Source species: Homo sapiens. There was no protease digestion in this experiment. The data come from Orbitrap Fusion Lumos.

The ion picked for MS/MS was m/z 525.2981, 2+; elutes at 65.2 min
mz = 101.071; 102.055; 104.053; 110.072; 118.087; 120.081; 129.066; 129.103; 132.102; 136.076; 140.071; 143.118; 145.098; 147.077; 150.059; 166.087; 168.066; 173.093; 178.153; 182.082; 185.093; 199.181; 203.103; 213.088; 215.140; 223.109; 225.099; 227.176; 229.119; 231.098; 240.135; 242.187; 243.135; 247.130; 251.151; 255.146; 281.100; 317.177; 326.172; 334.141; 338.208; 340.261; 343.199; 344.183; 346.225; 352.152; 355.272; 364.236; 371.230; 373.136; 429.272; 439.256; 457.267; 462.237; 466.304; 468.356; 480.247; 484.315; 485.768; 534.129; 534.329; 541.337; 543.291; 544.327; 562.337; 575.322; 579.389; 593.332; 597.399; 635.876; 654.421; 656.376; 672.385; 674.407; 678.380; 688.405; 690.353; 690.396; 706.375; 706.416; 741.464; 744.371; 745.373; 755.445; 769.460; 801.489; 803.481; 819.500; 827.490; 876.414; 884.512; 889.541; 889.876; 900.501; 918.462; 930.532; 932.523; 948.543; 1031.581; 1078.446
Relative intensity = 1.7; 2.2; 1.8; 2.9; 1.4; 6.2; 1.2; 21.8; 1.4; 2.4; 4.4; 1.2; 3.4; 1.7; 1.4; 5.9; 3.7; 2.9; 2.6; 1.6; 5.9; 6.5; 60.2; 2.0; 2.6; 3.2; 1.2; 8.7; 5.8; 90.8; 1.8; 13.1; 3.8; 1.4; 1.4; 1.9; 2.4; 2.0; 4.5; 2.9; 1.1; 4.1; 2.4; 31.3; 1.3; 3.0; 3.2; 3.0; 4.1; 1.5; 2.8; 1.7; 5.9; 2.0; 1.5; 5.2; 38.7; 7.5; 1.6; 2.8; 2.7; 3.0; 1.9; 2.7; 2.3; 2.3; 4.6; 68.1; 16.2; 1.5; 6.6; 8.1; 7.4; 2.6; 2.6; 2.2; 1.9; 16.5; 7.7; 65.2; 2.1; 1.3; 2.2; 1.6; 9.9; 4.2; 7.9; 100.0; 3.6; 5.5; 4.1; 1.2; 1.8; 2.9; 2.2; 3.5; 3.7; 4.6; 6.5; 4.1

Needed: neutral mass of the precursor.
1048.582 Da = 2 × (m/z − 1.00728).

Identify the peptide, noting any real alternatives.
TELLLKEGF [99%]

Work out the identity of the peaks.
ion	m/z
y_1	166.09
y_2	223.11
y_3	352.15
y_4	480.25
y_5	593.33
y_6	706.42
y_7	819.50
y_8	948.54
b_2	231.10
b_3	344.18
b_4	457.27
b_7	827.49
b_8	884.51
y_3-H2O	334.14
y_4-H2O	462.24
y_5-H2O	575.32
y_6-H2O	688.41
y_7-H2O	801.49
y_8-H2O	930.53
b_2-H2O	213.09
b_3-H2O	326.17
b_4-H2O	439.26
a_2	203.10
a_4	429.27
LL-CO internal	199.18
EL-CO internal	215.14
LL internal	227.18
LK internal	242.19
EL internal	243.14
LLL internal	340.26
LLK internal	355.27
LKE internal	371.23
LLLK internal	468.36
LLKE internal	484.32
immonium E	102.06
immonium F	120.08

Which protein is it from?
Staphylococcal nuclease domain-containing protein 1 (SND1, Q7KZF4), residues 285 to 293.